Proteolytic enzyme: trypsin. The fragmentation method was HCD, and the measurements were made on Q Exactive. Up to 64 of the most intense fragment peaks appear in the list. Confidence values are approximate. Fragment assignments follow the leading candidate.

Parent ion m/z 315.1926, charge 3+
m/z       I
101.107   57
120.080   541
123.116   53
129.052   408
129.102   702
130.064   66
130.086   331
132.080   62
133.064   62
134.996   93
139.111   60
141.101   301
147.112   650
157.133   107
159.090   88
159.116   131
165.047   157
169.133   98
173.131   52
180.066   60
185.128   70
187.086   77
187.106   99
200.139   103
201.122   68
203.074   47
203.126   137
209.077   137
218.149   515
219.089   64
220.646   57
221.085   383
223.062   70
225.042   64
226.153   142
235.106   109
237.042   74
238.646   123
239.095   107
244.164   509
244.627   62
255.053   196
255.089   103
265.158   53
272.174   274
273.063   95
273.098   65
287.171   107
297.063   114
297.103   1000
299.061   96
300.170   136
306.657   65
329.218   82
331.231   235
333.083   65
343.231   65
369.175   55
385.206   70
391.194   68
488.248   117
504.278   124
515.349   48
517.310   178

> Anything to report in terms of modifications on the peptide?
Negative.

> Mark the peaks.
y1 +K	147.112
y2 +P	244.164
y3 +V	343.231
y4++ +P	220.646
y5+++ +L	185.128
b3 +KFD	391.194
b4 +L	504.278
y1-H2O	129.102
y1-NH3	130.086
y2-H2O	226.153
a1	101.107
imm F	120.080

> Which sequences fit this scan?
KFDLPVPK
ID confidence: 99%